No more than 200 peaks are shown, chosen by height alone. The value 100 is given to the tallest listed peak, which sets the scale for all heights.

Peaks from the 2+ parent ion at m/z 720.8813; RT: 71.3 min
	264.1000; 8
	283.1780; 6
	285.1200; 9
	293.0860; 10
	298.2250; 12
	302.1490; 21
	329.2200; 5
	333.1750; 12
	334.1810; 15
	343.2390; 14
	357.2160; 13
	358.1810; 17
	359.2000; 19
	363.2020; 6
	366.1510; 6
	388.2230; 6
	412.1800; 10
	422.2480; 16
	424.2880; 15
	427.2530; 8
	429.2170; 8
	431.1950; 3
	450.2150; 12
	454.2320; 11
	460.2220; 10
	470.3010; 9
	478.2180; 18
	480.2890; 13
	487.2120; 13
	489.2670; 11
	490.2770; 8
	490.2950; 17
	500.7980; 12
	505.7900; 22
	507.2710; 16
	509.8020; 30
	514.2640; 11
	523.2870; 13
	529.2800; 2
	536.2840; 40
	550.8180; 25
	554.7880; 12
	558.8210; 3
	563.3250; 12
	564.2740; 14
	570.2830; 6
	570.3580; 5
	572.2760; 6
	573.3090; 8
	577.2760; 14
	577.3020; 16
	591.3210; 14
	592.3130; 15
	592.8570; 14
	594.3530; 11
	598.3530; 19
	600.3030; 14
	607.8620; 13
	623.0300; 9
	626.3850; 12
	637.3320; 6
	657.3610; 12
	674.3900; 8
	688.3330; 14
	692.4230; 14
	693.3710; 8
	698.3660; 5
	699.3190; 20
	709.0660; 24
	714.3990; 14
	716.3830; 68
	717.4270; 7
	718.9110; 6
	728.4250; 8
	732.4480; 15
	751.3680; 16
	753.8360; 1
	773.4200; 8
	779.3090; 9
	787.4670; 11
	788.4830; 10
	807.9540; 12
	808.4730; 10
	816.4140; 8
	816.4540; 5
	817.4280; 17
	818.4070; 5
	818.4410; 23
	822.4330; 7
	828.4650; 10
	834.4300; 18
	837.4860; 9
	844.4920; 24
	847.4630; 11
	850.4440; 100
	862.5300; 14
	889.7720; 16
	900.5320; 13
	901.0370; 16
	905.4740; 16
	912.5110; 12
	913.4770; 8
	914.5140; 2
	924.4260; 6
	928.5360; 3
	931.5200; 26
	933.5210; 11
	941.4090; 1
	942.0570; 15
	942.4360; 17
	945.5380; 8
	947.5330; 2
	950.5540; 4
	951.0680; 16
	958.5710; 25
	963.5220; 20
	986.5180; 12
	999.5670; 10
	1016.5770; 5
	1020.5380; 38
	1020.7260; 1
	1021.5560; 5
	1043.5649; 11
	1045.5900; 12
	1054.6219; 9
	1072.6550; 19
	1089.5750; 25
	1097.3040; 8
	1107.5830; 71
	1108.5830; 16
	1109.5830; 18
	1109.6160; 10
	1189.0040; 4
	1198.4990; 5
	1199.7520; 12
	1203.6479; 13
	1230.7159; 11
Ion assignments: 536.2840 (y4) | 637.3320 (y5) | 751.3680 (y6) | 850.4440 (y7) | 963.5220 (y8) | 1020.5380 (y9) | 1107.5830 (y10) | 334.1810 (b3) | 591.3210 (b6) | 905.4740 (b9) | 1089.5750 (y10-H2O) | 1203.6479 (y11-NH3) | 460.2220 (b5-H2O) | 573.3090 (b6-H2O) | 986.5180 (b10-H2O) | 357.2160 (int(SGIV)) | 1108.5830 (y10 M+1) | 1109.5830 (y10 M+2)
Assignment: GYLSGIVNTVFDR (prob. 0.99)
Modifications: none
Formula: C65H101N17O20
Mass error: +5.0 ppm
Matched intensity: 24%
Cleavages seen: 7 of 12
Observed mass: 1439.748 Da
Apparently also in the isolation window: SAISFKPTLATILTPETLEK, charge 3, m/z 720.74; its peaks: 716.3830 (y6) | 817.4280 (y7) | 945.5380 (b9) | 1016.5770 (b10) | 1230.7159 (b12)

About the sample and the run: Organism: Chlamydomonas reinhardtii. The sample: material: purified mitochondria; extract: immunoprecipitation eluate. Enzymatic digestion was performed using trypsin. The instrument in this experiment was Q Exactive.